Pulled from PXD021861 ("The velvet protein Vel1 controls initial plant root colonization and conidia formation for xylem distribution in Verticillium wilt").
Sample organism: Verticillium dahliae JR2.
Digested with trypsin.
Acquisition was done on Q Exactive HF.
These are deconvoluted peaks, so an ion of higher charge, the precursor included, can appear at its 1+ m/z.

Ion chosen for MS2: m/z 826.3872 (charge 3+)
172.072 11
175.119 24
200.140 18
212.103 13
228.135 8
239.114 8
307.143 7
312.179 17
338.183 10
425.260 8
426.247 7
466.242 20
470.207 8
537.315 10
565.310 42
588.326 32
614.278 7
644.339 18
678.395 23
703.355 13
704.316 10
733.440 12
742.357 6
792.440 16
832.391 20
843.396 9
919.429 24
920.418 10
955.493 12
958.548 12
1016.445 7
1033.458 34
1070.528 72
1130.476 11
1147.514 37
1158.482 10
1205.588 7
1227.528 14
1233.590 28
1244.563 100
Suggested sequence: NITHVINYDYPNNSEDYIHR (very strong)
Formula: C109H157N31O36; Calculated monoisotopic mass: 2476.1408 Da; Mass error: -0.4 ppm; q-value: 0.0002; Protein match: RNA helicase (BJF96_g1874, A0A2J8EDI3); Protein positions: 454-473; Species: Verticillium dahliae; Precursor neutral mass: 2476.140 Da; Residues whose order the peaks leave open: N1-I2, T3-H4
Annotated peaks: 175.119 = y1; 312.179 = y2; 425.260 = y3; 588.326 = y4; 703.355 = y5; 832.391 = y6; 919.429 = y7; 1147.514 = y9; 1244.563 = y10; 704.316 = y11²⁺; 228.135 = b2; 466.242 = b4; 565.310 = b5; 678.395 = b6; 792.440 = b7; 955.493 = b8; 1070.528 = b9; 1233.590 = b10; 1016.445 = y8-NH3; 614.278 = y10-NH3²⁺; 200.140 = a2; 537.315 = a5; 212.103 = internal PN; 239.114 = internal TH; 338.183 = internal THV